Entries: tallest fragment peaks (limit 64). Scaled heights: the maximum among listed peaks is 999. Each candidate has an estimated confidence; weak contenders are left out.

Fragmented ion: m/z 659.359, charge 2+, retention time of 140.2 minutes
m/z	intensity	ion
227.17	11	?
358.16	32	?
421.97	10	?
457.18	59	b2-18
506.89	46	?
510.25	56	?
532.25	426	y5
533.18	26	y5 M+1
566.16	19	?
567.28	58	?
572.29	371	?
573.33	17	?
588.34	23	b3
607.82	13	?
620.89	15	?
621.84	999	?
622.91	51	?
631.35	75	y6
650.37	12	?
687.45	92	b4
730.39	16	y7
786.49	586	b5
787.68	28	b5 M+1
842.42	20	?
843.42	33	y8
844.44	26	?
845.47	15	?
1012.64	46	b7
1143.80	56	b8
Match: [TMT6plex]-NMIVVPEMVG
Reliability: 99%
Calculated mass: 1316.7035 Da
Matched intensity: 45%
Bond coverage: 6 of 9
Protein: 40S ribosomal protein S15-3 (PAPYR_5395, A0ABQ8UHZ8)
Protein positions: 100-109
Taxon: Paratrimastix pyriformis
Observed mass: 1316.703 Da
Peptide ends: one end was not made by the enzyme

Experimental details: organism=Paratrimastix pyriformis. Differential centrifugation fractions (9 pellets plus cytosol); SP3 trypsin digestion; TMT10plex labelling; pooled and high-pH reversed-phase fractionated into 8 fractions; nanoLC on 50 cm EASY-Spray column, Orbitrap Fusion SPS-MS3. Recorded for this sample: material: cells; tmt channels: differential centrifugation subcellular fractions (LOPIT). Enzyme used for proteolysis: trypsin. Mass spectrometer: Orbitrap Fusion. Fragmentation method: CID. Fragment tolerance: 0.5 m/z.